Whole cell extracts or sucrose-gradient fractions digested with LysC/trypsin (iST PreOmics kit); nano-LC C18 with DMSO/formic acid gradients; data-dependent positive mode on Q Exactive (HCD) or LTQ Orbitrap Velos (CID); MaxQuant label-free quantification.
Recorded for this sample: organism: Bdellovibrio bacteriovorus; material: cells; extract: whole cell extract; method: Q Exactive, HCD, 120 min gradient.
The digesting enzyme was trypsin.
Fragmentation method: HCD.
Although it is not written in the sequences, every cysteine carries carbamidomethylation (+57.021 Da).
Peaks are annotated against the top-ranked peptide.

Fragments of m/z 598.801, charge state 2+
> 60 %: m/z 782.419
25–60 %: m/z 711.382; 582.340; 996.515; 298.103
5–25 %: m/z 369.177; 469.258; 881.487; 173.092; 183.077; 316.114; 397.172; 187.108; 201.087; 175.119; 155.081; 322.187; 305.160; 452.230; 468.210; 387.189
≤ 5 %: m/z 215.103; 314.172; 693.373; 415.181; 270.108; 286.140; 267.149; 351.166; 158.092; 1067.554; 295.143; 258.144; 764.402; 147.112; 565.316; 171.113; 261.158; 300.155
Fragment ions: y1 +R 175.119 | y2 +F 322.187 | y3 +F 469.258 | y4 +I 582.340 | y5 +E 711.382 | y6 +A 782.419 | y7 +V 881.487 | y8 +D 996.515 | y9 +A 1067.554 | b2 +EA 201.087 | b3 +D 316.114 | b4 +V 415.181 | y1-NH3 158.092 | y2-NH3 305.160 | y3-NH3 452.230 | y4-NH3 565.316 | y5-H2O 693.373 | y6-H2O 764.402 | b2-H2O 183.077 | b3-H2O 298.103 | b4-H2O 397.172 | b5-H2O 468.210 | a2 173.092 | a4 387.189 | internal VA 171.113 | internal DV-CO 187.108 | internal DV 215.103 | internal IF 261.158 | internal FF-CO 267.149 | internal ADV 286.140 | internal FF 295.143 | internal VAE 300.155 | internal AEI 314.172
Peptide call: EADVAEIFFR
Certainty: almost certain
Share of listed intensity explained: 91%; Bond coverage: 9 of 9; Source protein: PilZ domain-containing protein (B9G79_03855, A0A1Z3N5S4); Protein positions: 146-155; Protein's organism: Bdellovibrio bacteriovorus; Observed mass: 1195.587 Da